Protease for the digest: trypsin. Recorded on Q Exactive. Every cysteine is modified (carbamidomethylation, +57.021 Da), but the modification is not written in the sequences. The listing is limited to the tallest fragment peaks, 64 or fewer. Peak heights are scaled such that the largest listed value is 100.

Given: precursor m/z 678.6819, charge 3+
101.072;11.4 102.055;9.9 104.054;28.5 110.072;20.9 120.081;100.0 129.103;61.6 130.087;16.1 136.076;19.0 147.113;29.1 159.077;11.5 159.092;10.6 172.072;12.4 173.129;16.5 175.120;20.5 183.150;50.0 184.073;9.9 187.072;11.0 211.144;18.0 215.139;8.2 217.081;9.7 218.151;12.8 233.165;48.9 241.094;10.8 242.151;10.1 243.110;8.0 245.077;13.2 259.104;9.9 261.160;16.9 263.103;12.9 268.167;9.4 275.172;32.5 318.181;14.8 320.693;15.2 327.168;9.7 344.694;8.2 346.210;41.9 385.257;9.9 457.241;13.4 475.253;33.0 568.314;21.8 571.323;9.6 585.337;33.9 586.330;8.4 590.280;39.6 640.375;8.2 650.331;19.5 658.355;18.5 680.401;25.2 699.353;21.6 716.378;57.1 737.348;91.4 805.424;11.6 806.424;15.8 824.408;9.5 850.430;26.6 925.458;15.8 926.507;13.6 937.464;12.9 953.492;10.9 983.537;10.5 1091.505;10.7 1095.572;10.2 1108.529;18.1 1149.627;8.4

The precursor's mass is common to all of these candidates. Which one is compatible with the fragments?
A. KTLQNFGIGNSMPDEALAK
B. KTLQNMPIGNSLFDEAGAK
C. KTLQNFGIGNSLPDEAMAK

The answer is B, KTLQNMPIGNSLFDEAGAK.

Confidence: 0.99
Fragment matches: imm(Q) 101.072, imm(E) 102.055, imm(M) 104.054, imm(F) 120.081, y1-H2O+ 129.103, y1-NH3+ 130.087, y1+ 147.113, GN internal 172.072, PI-CO internal 183.150, PI internal 211.144, TL internal 215.139, DE-CO internal 217.081, y2+ 218.151, LF-CO internal 233.165, GNS-H2O internal 241.094, LQ internal 242.151, QN internal 243.110, DE internal 245.077, GNS internal 259.104, LF internal 261.160, FD internal 263.103, PIG internal 268.167, y3+ 275.172, y4+ 346.210, y5-H2O+ 457.241, y5+ 475.253, b5-NH3+ 568.314, b5+ 585.337, y6+ 590.280, b6-NH3+ 699.353, b6+ 716.378, y7+ 737.348, y8+ 850.430, b8+ 926.507, y9+ 937.464, b9+ 983.537, y11-NH3+ 1091.505, y11+ 1108.529